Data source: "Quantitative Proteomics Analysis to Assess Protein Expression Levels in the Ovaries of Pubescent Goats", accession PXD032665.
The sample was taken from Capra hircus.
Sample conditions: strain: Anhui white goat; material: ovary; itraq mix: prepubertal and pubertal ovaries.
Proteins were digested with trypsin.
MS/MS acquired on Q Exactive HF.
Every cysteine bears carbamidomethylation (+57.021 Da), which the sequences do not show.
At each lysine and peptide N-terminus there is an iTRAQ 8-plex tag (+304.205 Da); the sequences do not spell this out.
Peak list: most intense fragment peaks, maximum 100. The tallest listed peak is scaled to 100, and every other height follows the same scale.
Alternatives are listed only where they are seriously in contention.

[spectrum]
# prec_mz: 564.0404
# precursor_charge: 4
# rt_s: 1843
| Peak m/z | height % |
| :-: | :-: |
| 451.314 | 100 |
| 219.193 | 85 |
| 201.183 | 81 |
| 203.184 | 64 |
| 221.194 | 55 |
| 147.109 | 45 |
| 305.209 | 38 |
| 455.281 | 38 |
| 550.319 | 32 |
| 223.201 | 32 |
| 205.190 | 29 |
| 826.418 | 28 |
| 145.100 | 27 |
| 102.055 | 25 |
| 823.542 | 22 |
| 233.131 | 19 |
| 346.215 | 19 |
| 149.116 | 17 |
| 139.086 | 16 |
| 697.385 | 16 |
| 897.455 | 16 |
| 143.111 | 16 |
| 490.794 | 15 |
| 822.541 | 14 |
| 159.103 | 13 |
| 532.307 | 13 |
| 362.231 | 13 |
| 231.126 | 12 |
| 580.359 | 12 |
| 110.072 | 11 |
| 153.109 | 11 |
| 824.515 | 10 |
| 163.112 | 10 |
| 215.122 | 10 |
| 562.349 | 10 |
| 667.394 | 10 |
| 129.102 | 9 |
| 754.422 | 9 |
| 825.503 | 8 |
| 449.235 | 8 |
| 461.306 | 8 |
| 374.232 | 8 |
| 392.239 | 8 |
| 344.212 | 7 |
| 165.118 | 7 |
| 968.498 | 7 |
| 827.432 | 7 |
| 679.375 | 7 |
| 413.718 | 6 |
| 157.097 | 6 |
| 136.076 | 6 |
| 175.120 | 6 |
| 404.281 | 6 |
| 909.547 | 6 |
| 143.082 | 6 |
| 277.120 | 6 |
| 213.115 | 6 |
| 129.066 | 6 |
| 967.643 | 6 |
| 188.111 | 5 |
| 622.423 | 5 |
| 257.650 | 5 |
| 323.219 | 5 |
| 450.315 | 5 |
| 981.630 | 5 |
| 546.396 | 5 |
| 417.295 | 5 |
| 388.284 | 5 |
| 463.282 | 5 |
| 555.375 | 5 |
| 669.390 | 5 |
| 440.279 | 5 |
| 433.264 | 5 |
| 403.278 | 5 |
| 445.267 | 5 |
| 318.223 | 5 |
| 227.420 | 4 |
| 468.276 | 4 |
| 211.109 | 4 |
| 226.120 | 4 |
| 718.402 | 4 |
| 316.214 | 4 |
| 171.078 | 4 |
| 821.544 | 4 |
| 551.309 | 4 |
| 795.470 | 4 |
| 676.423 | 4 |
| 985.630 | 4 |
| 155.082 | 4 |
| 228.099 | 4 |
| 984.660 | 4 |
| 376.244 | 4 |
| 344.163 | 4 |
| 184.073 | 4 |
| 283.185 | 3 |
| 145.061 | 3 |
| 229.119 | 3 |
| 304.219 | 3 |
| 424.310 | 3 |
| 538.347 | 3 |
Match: GTSFEAAATSGGSASSEK
Confidence: high
Mass error: -2.5 ppm
Intensity explained: 27%
Bonds covered: 11 of 17
Neutral mass: 2252.132 Da
Order taken from the database: A8-A14
Interpreted peaks: 102.055 is Imm-E | 305.209 is whole tag | 362.231 is b1 | 445.267 is b2-H2O | 451.314 is y1 | 463.282 is b2 | 532.307 is b3-H2O | 550.319 is b3 | 562.349 is y2-H2O | 580.359 is y2 | 667.394 is y3 | 669.390 is a4 | 679.375 is b4-H2O | 697.385 is b4 | 754.422 is y4 | 826.418 is b5 | 897.455 is b6 | 968.498 is b7